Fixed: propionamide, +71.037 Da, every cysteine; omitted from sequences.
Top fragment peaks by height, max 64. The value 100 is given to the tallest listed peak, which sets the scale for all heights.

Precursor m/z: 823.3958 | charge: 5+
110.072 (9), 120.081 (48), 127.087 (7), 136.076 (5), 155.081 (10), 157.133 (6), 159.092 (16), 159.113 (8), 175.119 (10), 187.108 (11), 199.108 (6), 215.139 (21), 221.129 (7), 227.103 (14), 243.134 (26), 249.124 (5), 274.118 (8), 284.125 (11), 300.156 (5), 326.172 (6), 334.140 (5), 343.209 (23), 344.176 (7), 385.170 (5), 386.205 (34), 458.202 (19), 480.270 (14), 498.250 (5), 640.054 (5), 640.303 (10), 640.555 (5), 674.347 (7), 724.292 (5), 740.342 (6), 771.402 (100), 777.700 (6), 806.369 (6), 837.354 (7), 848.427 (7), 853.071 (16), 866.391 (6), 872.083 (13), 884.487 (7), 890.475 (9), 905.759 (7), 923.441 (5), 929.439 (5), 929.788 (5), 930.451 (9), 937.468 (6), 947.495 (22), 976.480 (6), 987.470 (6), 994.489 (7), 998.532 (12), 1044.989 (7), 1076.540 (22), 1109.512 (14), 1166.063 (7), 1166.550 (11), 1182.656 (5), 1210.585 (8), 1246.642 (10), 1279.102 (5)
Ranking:
- IETFFGELGFSVATGPEIEDDYHNFDALNIPGHHPAR (prob. 99%)
Elemental formula: C187H266N48O58
Precursor error: +2.1 ppm
Share of listed intensity explained: 74%
Bond coverage: 20 of 36
Stretches of unproven order: I1-E2, T3-L8, F10-V12, P16-E17, D21-Y22, H23-D26, A27-L28, G32-H33, P35-A36
Peak assignments:
110.072 9 H immonium
120.081 48 F immonium
127.087 7 GP-CO internal
136.076 5 Y immonium
155.081 10 GP internal
157.133 6 none
159.092 16 none
159.113 8 SV-CO internal
175.119 10 y1
187.108 11 SV internal
199.108 6 PE-CO internal
215.139 21 a2
221.129 7 TF-CO internal
227.103 14 PE internal
243.134 26 b2
249.124 5 TF internal
274.118 8 none
284.125 11 GPE internal
300.156 5 GEL internal
326.172 6 b3-H2O
334.140 5 FGE internal
343.209 23 y3
344.176 7 none
385.170 5 TGPE internal
386.205 34 y7^2
458.202 19 none
480.270 14 y4
498.250 5 none
640.054 5 none
640.303 10 none
640.555 5 none
674.347 7 y6
724.292 5 none
740.342 6 none
771.402 100 y7
777.700 6 y20^3
806.369 6 b7-H2O
837.354 7 none
848.427 7 y15^2
853.071 16 y22^3
866.391 6 none
872.083 13 y23^3
884.487 7 y8
890.475 9 none
905.759 7 y24^3
923.441 5 none
929.439 5 y25^3
929.788 5 none
930.451 9 none
937.468 6 b8
947.495 22 none
976.480 6 b9-H2O
987.470 6 y17^2
994.489 7 b9
998.532 12 y9
1044.989 7 y18^2
1076.540 22 none
1109.512 14 y19^2
1166.063 7 y20^2
1166.550 11 none
1182.656 5 y11
1210.585 8 b11-H2O
1246.642 10 none
1279.102 5 y22^2

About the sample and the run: The peptides come from proteins digested with trypsin. Acquired on Q Exactive.